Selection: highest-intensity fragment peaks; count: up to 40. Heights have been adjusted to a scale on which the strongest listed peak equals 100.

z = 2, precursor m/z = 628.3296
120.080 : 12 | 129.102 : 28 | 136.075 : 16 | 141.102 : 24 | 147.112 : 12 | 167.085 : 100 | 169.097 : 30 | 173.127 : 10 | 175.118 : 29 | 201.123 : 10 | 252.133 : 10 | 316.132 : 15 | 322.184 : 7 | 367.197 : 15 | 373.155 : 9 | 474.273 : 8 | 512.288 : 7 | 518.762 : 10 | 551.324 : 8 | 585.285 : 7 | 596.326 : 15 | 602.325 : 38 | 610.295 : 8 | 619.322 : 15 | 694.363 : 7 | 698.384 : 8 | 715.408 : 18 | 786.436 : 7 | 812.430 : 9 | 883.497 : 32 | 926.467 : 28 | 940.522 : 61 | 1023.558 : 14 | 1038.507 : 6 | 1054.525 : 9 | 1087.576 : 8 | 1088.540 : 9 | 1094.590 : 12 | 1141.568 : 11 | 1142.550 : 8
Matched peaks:
mz,ion
141.102,a2
169.097,b2
175.118,y1
252.133,b3-64
316.132,b3
373.155,b4
596.326,precursor-64^2
602.325,y6
619.322,precursor-18^2
698.384,y7-17
715.408,y7
883.497,y9
940.522,y10
1023.558,y11-64
1094.590,y12-64
1141.568,y12-17
Sequences that fit:
* PAM(+15.99)GPALGAGIER | high
Molecular formula: C53H90N16O17S
Mass error: +4.4 ppm
Share of listed intensity explained: 49%
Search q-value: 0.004
Source protein: Heterogeneous nuclear ribonucleoprotein M (HNRNPM, P52272)
Species: Homo sapiens
Cleavage: one end was not made by the enzyme
Order not fixed by the main ion series: P1-A2, P5-A6, G8-E12

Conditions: Sample source (organism): Homo sapiens. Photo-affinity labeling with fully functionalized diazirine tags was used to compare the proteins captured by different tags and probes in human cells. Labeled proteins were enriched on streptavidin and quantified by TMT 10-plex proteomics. Cleaved with trypsin. Acquired on Orbitrap Fusion Lumos with HCD.